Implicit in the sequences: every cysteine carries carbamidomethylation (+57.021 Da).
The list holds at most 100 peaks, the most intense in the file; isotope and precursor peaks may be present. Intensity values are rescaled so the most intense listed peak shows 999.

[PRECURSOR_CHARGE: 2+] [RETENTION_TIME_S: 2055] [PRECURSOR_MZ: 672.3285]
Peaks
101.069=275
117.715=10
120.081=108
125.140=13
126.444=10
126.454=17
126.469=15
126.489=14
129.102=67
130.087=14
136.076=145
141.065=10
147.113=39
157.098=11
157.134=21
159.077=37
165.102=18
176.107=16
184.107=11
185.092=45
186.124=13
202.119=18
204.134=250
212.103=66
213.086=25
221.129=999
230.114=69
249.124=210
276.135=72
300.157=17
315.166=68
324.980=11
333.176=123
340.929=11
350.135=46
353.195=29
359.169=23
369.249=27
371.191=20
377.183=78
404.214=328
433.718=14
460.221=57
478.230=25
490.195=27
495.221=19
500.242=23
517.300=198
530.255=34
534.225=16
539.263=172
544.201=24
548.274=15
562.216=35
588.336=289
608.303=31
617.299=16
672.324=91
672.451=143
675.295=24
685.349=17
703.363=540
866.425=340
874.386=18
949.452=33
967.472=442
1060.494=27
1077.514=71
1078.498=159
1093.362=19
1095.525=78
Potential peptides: {"TFQTYN(deam)AIAEGK": "very strong, 99%"}
Modifications: deamidation on N6 | Theoretical neutral mass: 1342.6405 Da | Mass error: +1.5 ppm | Bonds covered: 10 of 11 | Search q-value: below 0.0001 | Protein match: fumarate reductase (NADH) (SMACR_05782, A0A8S8ZKZ3) | Protein's organism: Sordaria macrospora | Measured neutral mass: 1342.642 Da
Fragment assignments:
  120.081 immonium F
  129.102 y1-18
  130.087 y1-17
  136.076 immonium Y
  147.113 y1
  186.124 y2-18
  202.119 int(QT-28)
  204.134 y2
  212.103 int(QT-18)
  221.129 a2
  230.114 int(QT)
  249.124 b2
  276.135 int(FQ)
  300.157 int(N(deam)AI)
  315.166 y3-18
  333.176 y3
  350.135 int(YN(deam)A)
  359.169 b3-18
  371.191 int(N(deam)AIA)
  377.183 b3
  404.214 y4
  433.718 y8^2+
  460.221 b4-18
  478.230 b4
  517.300 y5
  539.263 y10-18^2+
  548.274 y10^2+
  588.336 y6
  672.324 prec^2+
  685.349 y7-18
  703.363 y7
  866.425 y8
  967.472 y9
  1077.514 y10-18
  1078.498 y10-17
  1095.525 y10

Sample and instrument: organism=Sordaria macrospora. Sample details: strain: R19027 (wild type); genotype: wild type; genome: PRJNA391581; material: mycelium; time: 7 days; medium: BMM liquid medium; method: trypsin digestion, pH 8. The protease used was trypsin.